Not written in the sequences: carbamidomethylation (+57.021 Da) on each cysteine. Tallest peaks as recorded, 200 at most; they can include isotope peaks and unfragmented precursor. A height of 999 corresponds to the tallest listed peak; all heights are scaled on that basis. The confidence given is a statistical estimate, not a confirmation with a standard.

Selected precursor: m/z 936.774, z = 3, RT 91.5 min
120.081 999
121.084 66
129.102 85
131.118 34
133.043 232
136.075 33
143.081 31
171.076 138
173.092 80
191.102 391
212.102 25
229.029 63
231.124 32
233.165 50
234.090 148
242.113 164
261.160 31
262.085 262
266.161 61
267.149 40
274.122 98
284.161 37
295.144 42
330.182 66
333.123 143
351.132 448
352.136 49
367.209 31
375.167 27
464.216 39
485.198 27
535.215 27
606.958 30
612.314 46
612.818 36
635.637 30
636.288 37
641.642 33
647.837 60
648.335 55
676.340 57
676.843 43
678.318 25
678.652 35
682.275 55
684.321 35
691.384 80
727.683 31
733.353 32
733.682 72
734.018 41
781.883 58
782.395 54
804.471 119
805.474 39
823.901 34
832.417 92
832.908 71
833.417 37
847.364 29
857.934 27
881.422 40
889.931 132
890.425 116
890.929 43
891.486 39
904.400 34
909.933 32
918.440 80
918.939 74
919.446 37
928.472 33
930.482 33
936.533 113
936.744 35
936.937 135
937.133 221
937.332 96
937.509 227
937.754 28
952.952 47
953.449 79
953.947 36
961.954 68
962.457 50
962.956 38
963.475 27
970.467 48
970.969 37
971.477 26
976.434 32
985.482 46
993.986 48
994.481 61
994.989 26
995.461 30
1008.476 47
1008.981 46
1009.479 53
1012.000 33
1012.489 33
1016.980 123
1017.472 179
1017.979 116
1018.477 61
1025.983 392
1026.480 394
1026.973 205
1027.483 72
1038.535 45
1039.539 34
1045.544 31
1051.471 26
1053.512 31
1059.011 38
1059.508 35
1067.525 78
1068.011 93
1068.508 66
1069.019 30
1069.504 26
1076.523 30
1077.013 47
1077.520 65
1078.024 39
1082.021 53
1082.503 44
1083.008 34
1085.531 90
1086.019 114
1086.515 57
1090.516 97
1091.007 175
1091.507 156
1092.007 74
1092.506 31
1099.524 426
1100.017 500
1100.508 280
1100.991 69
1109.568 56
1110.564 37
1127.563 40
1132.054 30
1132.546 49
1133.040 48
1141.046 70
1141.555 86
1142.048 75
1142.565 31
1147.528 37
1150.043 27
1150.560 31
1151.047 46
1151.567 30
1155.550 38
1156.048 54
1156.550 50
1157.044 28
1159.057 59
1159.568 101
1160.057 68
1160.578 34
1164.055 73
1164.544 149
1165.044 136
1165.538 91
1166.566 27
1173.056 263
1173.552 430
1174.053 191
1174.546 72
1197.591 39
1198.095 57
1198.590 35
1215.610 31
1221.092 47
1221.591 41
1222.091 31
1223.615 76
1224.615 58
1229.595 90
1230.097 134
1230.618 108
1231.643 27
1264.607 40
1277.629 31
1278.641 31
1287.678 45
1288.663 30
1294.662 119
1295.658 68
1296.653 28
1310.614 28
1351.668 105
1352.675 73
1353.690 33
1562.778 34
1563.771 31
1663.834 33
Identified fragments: imm. F = 120.08 | imm. F 13C = 121.08 | imm. C(cam) = 133.04 | y2-H2O = 173.09 | y2 = 191.10 | internal PN = 212.10 | internal FI-CO = 233.17 | internal CT-CO = 234.09 | internal FI = 261.16 | internal CT = 262.09 | b2 = 266.16 | internal FF-CO = 267.15 | internal IC = 274.12 | internal FF = 295.14 | y3-H2O = 333.12 | y3 = 351.13 | y3 13C = 352.14 | b3 = 367.21 | internal ICT = 375.17 | y4 = 464.22 | internal PNTN(+0.98)G = 485.20 | b12^2 = 612.31 | b12^2 13C = 612.82 | b13^2 = 647.84 | b13^2 13C = 648.34 | b14^2 = 676.34 | b14^2 13C = 676.84 | b7 = 691.38 | b16^2 = 781.88 | b8 = 804.47 | b8 13C = 805.47 | b17-NH3^2 = 823.90 | b17^2 = 832.42 | b18-NH3^2 = 881.42 | b18^2 = 889.93 | b18^2 13C = 890.43 | b18^2 13C2 = 890.93 | b19-NH3^2 = 909.93 | b19^2 = 918.44 | b19^2 13C = 918.94 | b19^2 13C2 = 919.45 | b20-H2O^2 = 952.95 | b20-NH3^2 = 953.45 | b20-NH3^2 13C = 953.95 | b20^2 = 961.95 | b20^2 13C = 962.46 | b20^2 13C2 = 962.96 | b21-H2O^2 = 1016.98 | b21-NH3^2 = 1017.47 | b21-NH3^2 13C = 1017.98 | b21-NH3^2 13C2 = 1018.48 | b21^2 = 1025.98 | b21^2 13C = 1026.48 | b21^2 13C2 = 1026.97 | b21^2 13C3 = 1027.48 | b10 = 1038.54 | b10 13C = 1039.54 | b22-H2O^2 = 1090.52 | b22-NH3^2 = 1091.01 | b22-NH3^2 13C = 1091.51 | b22-NH3^2 13C2 = 1092.01 | b22-NH3^2 13C3 = 1092.51 | b22^2 = 1099.52 | b22^2 13C = 1100.02 | b11 = 1109.57 | b11 13C = 1110.56 | b23-H2O^2 = 1164.06 | b23-NH3^2 = 1164.54 | b23-NH3^2 13C = 1165.04 | b23-NH3^2 13C2 = 1165.54 | b23^2 = 1173.06 | b23^2 13C = 1173.55 | b23^2 13C2 = 1174.05 | b23^2 13C3 = 1174.55 | b24-NH3^2 = 1221.09 | b24-NH3^2 13C = 1221.59 | b24-NH3^2 13C2 = 1222.09 | b12 = 1223.62 | b12 13C = 1224.62 | b24^2 = 1229.60 | b24^2 13C = 1230.10 | b13-NH3 = 1277.63 | b13-NH3 13C = 1278.64 | b14-CH4SO = 1287.68 | b13 = 1294.66 | b13 13C = 1295.66 | b13 13C2 = 1296.65 | b14 = 1351.67 | b14 13C = 1352.68 | b14 13C2 = 1353.69 | b16 = 1562.78 | b16 13C = 1563.77 | b17 = 1663.83
Putative peptide: KHTGPGILSM(+15.99)ANAGPNTN(+0.98)GSQFFICTA (fairly confident, 95%)
Modifications: oxidation on M10 and deamidation on N18
Intensity explained: 65%
Protein: Peptidyl-prolyl cis-trans isomerase A (PPIA, P62937)
Species: Homo sapiens
Measured neutral mass: 2807.300 Da

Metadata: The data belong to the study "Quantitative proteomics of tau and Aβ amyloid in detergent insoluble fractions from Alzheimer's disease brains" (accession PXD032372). Sample: Homo sapiens. Recorded for this sample: material: frontal cortex; clinical group: Alzheimer's disease. Digestion: Lys-N. The peptide ions were fragmented by HCD; the mass spectrometer was Orbitrap Eclipse.